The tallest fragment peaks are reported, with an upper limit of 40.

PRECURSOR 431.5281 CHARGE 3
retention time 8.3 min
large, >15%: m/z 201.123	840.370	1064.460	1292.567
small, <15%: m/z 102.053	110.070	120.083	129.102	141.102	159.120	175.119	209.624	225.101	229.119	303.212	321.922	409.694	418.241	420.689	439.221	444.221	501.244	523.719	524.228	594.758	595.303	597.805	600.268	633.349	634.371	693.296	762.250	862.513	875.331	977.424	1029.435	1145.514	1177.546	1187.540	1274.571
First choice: DLSHFC(cam)DDKR, 0.99
Modified residues: carbamidomethylation on C6; Chemical formula: C53H81N17O19S; Monoisotopic mass: 1291.5615 Da; Error: +0.7 ppm; Intensity explained: 76%; Bonds covered: 8 of 9; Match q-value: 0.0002; Precursor neutral mass: 1291.562 Da; Order not shown by the fragments: C6-D7
Fragment annotation:
  175.119 y1+
  303.212 y2+
  418.241 y3+
  209.624 y3++
  693.296 y5+
  840.370 y6+
  420.689 y6++
  977.424 y7+
  1064.460 y8+
  1177.546 y9+
  229.119 b2+
  600.268 b5+
  875.331 b7+
  523.719 y8-H2O++
  524.228 y8-NH3++
  201.123 a2+
  1292.567 prec+
  110.070 imm. H
  120.083 imm. F

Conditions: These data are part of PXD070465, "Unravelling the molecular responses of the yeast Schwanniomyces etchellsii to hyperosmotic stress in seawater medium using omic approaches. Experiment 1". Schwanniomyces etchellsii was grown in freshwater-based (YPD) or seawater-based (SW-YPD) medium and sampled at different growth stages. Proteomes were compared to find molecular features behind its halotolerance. Sample details: organism: Schwanniomyces etchellsii; strain: CECT 11406; material: yeast cells. Digestion: trypsin. Which instrument? TripleTOF 6600+.